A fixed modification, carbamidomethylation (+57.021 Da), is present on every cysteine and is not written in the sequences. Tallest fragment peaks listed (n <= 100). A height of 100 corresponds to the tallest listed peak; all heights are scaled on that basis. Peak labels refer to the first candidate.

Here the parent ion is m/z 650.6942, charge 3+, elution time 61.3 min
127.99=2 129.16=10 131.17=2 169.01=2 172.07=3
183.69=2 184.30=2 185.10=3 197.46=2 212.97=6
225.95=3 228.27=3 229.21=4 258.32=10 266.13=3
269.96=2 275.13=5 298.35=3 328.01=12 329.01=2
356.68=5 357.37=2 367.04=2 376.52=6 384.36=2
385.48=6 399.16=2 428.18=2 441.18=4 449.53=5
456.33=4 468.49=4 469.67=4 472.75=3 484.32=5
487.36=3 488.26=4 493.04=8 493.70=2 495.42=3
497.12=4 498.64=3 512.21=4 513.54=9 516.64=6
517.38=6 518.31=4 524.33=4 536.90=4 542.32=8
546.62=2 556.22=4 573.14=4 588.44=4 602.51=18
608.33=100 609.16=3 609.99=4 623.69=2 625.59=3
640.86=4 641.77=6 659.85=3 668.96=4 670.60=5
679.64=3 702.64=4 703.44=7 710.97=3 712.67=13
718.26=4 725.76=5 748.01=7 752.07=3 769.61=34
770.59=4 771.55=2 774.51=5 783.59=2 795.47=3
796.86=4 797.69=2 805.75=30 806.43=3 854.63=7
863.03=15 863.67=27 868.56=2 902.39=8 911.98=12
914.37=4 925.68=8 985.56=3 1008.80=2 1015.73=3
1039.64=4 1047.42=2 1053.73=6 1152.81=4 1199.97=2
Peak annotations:
487.36	y(4)+
712.67	y(6)+
769.61	y(7)+
868.56	y(8)+
925.68	y(9)+
1039.64	y(10)+
1152.81	y(11)+
805.75	y(15)++
863.03	y(16)++
911.98	y(17)++
608.33	y(17)+++
129.16	b(2)+
513.54	b(10)++
258.32	y(2)-NH3+
902.39	b(18)++ or y(17)-H2O++
770.59	y(7)+ iso1
Proposed sequence: GAPDDLTKLNGVGPQLVQK, probability 99%
Precursor mass error: +1.3 ppm; Intensity explained: 43%; Bonds covered: 10 of 18; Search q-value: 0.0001; Protein: Small ribosomal subunit protein uS2 (rpsB, A9W4G3); Measured neutral mass: 1949.061 Da; Order taken from the database: G1-A2, D5-K8, P14-Q15, L16-K19

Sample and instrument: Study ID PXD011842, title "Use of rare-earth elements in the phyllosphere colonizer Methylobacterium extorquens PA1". Sample from Methylorubrum extorquens PA1. The protein sample was treated with trypsin for digestion. MS/MS on Orbitrap Fusion, fragmentation by HCD. Fragment tolerance: 0.5 m/z.